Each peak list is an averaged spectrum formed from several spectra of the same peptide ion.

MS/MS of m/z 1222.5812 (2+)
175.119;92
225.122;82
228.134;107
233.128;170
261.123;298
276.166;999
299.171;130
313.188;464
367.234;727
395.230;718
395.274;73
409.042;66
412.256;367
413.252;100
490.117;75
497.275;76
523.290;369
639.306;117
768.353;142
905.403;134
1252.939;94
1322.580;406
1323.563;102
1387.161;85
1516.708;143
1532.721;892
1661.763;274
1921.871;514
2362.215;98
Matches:
1) Q(-17.03)LGLQPYEPISQAMHEFTDTR	0.99
PTMs: cyclisation to pyroglutamate on Q1
Chemical formula: C108H162N28O35S
Explained intensity: 83%
Cleavages seen: 11 of 20
Source protein: Octanoyltransferase (lipB, P60720)
Location: 10-30
Species: Escherichia coli
Order taken from the database: Q1-L2, G3-L4, P6-Y7, P9-I10, S11-M14, F17-D19
Assigned peaks:
* 175.119 = y1
* 225.122 = b2
* 233.128 = int. PY-CO
* 261.123 = int. PY
* 276.166 = y2
* 299.171 = int. GLQ
* 367.234 = a4
* 395.230 = b4
* 412.256 = int. LGLQ
* 497.275 = int. PISQA
* 523.290 = b5
* 639.306 = y5
* 768.353 = y6
* 905.403 = y7
* 1322.580 = y11
* 1323.563 = y11 isotope
* 1532.721 = y13
* 1661.763 = y14
* 1921.871 = y16

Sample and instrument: The biological material was derived from Escherichia coli. Fragmentation mode: HCD.